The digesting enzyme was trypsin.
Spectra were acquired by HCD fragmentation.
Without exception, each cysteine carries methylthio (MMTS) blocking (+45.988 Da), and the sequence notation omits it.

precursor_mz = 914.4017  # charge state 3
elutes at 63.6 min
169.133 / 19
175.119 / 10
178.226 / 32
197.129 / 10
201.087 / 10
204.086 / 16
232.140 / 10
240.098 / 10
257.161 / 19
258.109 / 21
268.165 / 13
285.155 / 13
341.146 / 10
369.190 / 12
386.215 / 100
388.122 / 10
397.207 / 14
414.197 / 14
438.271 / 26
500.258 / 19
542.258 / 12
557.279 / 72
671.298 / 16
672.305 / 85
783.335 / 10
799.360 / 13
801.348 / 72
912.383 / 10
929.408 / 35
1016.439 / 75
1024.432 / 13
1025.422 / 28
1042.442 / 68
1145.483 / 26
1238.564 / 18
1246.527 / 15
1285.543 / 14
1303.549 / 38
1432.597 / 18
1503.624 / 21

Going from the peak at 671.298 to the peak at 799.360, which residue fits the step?
The gap equals 128.062 and corresponds to glutamine (Q), which has a residue mass of 128.059.

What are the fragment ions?
175.119 = y1, 232.140 = y2, 386.215 = y4, 500.258 = y5, 557.279 = y6, 672.305 = y7, 801.348 = y8, 929.408 = y9, 1016.439 = y10, 1145.483 = y11, 1246.527 = y12, 1303.549 = y13, 1432.597 = y14, 1503.624 = y15, 285.155 = b4, 414.197 = b5, 542.258 = b6, 671.298 = b7, 799.360 = b8, 1042.442 = b10, 1238.564 = b12, 369.190 = y4-NH3, 783.335 = y8-H2O, 912.383 = y9-NH3, 1285.543 = y13-H2O, 1024.432 = b10-H2O, 1025.422 = b10-NH3, 257.161 = a4, 169.133 = PV-CO internal, 197.129 = PV internal, 201.087 = AE internal, 240.098 = EQ-H2O internal, 258.109 = EQ internal, 268.165 = PVA internal, 341.146 = NEP internal, 397.207 = EPVA internal

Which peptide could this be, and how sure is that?
AGGVEQEQNEPVAEGTESQEN[+0.9840]GNPGGR (0.99)